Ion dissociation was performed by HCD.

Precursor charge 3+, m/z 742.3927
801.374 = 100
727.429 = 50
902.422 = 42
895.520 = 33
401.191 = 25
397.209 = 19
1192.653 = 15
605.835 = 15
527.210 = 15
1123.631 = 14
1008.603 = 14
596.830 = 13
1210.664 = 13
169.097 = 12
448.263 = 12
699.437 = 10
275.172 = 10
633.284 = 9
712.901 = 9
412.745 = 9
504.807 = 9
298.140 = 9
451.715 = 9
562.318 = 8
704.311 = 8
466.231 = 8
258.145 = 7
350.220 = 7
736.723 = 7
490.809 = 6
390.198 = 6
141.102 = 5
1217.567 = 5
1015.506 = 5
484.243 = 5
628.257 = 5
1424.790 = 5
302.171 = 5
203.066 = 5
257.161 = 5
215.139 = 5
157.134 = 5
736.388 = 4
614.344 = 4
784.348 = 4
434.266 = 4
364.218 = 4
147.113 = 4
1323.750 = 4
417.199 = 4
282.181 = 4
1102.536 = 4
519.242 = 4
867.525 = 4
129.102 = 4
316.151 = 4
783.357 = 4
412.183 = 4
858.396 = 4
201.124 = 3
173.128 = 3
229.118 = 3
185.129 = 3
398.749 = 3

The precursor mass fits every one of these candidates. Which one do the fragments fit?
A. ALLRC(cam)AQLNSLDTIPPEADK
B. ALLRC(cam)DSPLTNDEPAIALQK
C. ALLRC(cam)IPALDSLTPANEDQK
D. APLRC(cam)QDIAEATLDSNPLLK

(C)

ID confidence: 99%
Matched peaks:
y7 801.374
b6 727.429
y8 902.422
b8 895.520
y7²⁺ 401.191
internal PALD 397.209
b11-H2O 1192.653
b11²⁺ 605.835
internal PANED 527.210
b10 1123.631
b9 1008.603
b11-H2O²⁺ 596.830
b11 1210.664
internal PA 169.097
b8²⁺ 448.263
a6 699.437
y2 275.172
y5 633.284
b13²⁺ 712.901
b7²⁺ 412.745
b9²⁺ 504.807
internal LDS-H2O 298.140
y8²⁺ 451.715
b10²⁺ 562.318
y2-NH3 258.145
p-NH3³⁺ 736.723
y3 390.198
internal PA-CO 141.102
y11 1217.567
y9 1015.506
internal PALDS 484.243
b13 1424.790
internal SLT 302.171
internal DS 203.066
y2-H2O 257.161
internal LT 215.139
a2 157.134
p-H2O³⁺ 736.388
b5 614.344
y7-NH3 784.348
b6²⁺ 364.218
y1 147.113
b12 1323.750
internal DSLT 417.199
internal IPA 282.181
y10 1102.536
y4 519.242
a8 867.525
y1-H2O 129.102
internal LDS 316.151
y7-H2O 783.357
internal PANE 412.183
internal SL 201.124
internal SL-CO 173.128
internal LD 229.118
b2 185.129